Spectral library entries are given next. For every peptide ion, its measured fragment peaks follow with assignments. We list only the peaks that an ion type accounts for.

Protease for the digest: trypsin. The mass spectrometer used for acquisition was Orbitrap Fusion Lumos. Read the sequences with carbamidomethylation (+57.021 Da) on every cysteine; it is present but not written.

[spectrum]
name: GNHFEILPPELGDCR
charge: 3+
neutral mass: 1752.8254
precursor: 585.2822
110.071; 9 (H immonium)
120.080; 6 (F immonium)
133.043; 2 (C(cam) immonium)
175.119; 4 (y(1))
195.112; 4 (int(PP))
199.107; 3 (int(PE-CO))
227.102; 6 (int(PE))
309.130; 10 (b(3))
324.154; 8 (int(PPE))
335.149; 52 (y(2))
456.200; 7 (b(4))
507.192; 14 (y(4))
609.290; 7 (int(PPELGD))
620.278; 19 (y(5))
670.328; 6 (a(6))
698.323; 44 (b(6))
731.317; 5 (y(6)-H2O)
749.324; 9 (y(6))
811.406; 28 (b(7))
846.374; 100 (y(7))
943.427; 88 (y(8))
Chance of being right: 99%

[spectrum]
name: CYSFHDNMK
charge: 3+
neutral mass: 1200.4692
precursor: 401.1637
104.052; 20 (M immonium)
110.071; 52 (H immonium)
120.080; 25 (F immonium)
129.102; 75 (y(1)-H2O)
130.086; 30 (y(1)-NH3)
133.043; 34 (a(1))
136.076; 77 (Y immonium)
147.113; 75 (y(1))
278.153; 15 (y(2))
296.106; 33 (a(2))
367.135; 18 (int(HDN))
372.167; 8 (int(SFH))
392.196; 13 (y(3))
393.128; 7 (b(3)-H2O)
396.179; 9 (y(6)++)
439.697; 9 (y(7)++)
487.193; 10 (int(SFHD))
498.173; 16 (int(HDNM))
507.225; 34 (y(4))
644.279; 100 (y(5))
791.346; 8 (y(6))
Chance of being right: 99%

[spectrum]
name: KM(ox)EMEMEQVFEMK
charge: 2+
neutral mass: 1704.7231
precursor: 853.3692
102.055; 8 (E immonium)
104.052; 26 (M immonium)
120.080; 34 (F immonium)
129.102; 94 (y(1)-H2O)
130.085; 21 (y(1)-NH3)
147.113; 61 (y(1))
212.139; 26 (b(2)-CH4SO)
243.081; 13 (int(EM-H2O))
258.107; 15 (int(EQ))
261.088; 20 (int(EM))
276.138; 17 (b(2))
277.086; 10 (int(M(ox)E))
277.117; 51 (int(FE))
278.152; 100 (y(2))
357.175; 12 (int(EQV))
389.192; 46 (y(3)-H2O)
392.129; 14 (int(MEM))
407.197; 27 (y(3))
554.262; 65 (y(4))
601.263; 16 (b(5)-CH4SO)
653.329; 20 (y(5))
665.253; 11 (b(5))
796.295; 14 (b(6))
910.436; 15 (y(7))
925.337; 19 (b(7))
989.408; 27 (b(8)-CH4SO)
1036.388; 14 (b(8)-NH3)
1041.468; 41 (y(8))
1053.409; 29 (b(8))
1152.483; 23 (b(9))
1301.558; 22 (y(10))
1513.635; 20 (y(12)-CH4SO)
Chance of being right: 95%

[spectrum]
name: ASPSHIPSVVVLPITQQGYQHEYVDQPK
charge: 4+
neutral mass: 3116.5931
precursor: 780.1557
110.071; 3 (H immonium)
147.112; 3 (y(1))
183.149; 17 (int(IP-CO))
211.144; 9 (int(IP))
226.154; 4 (y(2)-H2O)
230.112; 4 (int(TQ))
244.165; 23 (y(2))
312.190; 5 (int(PIT))
354.211; 6 (y(3)-H2O)
355.195; 10 (y(3)-NH3)
372.223; 7 (y(3))
435.231; 3 (int(PSHI))
440.251; 3 (int(PITQ))
462.207; 2 (b(5)-H2O)
479.260; 3 (b(10)-H2O++)
480.213; 5 (b(5))
487.248; 5 (y(4))
537.801; 4 (b(11)++)
565.305; 5 (a(6))
568.310; 3 (y(5)-H2O)
575.291; 4 (b(6)-H2O)
593.303; 38 (b(6))
644.310; 5 (y(16)+++)
682.317; 3 (y(11)++)
737.339; 2 (y(12)-H2O++)
749.381; 8 (y(6))
777.387; 3 (b(8))
848.459; 7 (a(9))
858.444; 10 (b(9)-H2O)
876.456; 39 (b(9))
947.532; 10 (a(10))
975.522; 63 (b(10))
1015.488; 9 (y(8))
1022.502; 6 (y(17)++)
1074.593; 22 (b(11))
1143.535; 3 (y(9))
1187.678; 4 (b(12))
1345.613; 5 (y(11)-H2O)
1363.619; 16 (y(11))
1474.658; 9 (y(12)-NH3)
1491.679; 7 (y(12))
1602.714; 12 (y(13)-NH3)
1702.764; 6 (y(14)-H2O)
1720.787; 40 (y(14))
1833.872; 9 (y(15))
1912.924; 14 (y(16)-H2O)
1930.921; 100 (y(16))
Chance of being right: 99%

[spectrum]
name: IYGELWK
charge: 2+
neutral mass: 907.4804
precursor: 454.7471
129.102; 6 (y(1)-H2O)
130.086; 4 (y(1)-NH3)
136.075; 89 (Y immonium)
147.113; 13 (y(1))
159.077; 1 (int(GE-CO))
159.091; 36 (W immonium)
187.070; 8 (int(GE))
193.096; 1 (int(YG-CO))
221.091; 8 (int(YG))
243.134; 3 (int(EL))
249.159; 62 (a(2))
277.154; 5 (b(2))
300.153; 23 (int(GEL))
315.181; 5 (y(2)-H2O)
316.163; 8 (b(3)-H2O)
333.191; 74 (y(2))
350.134; 28 (int(YGE))
435.223; 7 (a(4))
445.203; 1 (b(4)-H2O)
446.275; 25 (y(3))
463.217; 15 (b(4))
486.234; 14 (int(GELW))
557.309; 2 (y(4)-H2O)
575.316; 6 (y(4))
632.339; 97 (y(5))
777.388; 2 (y(6)-H2O)
795.402; 100 (y(6))
Chance of being right: 99%

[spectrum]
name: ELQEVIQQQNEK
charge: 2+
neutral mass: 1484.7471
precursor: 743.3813
101.071; 28 (Q immonium)
129.102; 6 (y(1)-H2O)
147.113; 9 (y(1))
215.139; 39 (a(2))
225.123; 21 (b(2)-H2O)
230.112; 6 (int(QE-CO))
240.097; 12 (int(QE-H2O))
242.149; 18 (int(LQ))
243.133; 9 (b(2))
257.124; 10 (int(QQ))
258.108; 46 (int(QE))
258.141; 8 (y(2)-H2O)
353.181; 56 (b(3)-H2O)
357.175; 14 (int(QEV))
371.194; 20 (b(3))
373.169; 7 (y(3)-NH3)
390.198; 24 (y(3))
482.225; 41 (b(4)-H2O)
500.234; 46 (b(4))
518.256; 22 (y(4))
581.292; 8 (b(5)-H2O)
599.302; 10 (b(5))
629.289; 22 (y(5)-NH3)
646.315; 28 (y(5))
756.362; 12 (y(6)-H2O)
757.347; 41 (y(6)-NH3)
774.371; 55 (y(6))
870.432; 12 (y(7)-NH3)
887.455; 100 (y(7))
969.493; 8 (y(8)-NH3)
986.526; 46 (y(8))
1098.539; 6 (y(9)-NH3)
1115.569; 40 (y(9))
1225.617; 27 (y(10)-H2O)
1226.604; 6 (y(10)-NH3)
Chance of being right: 99%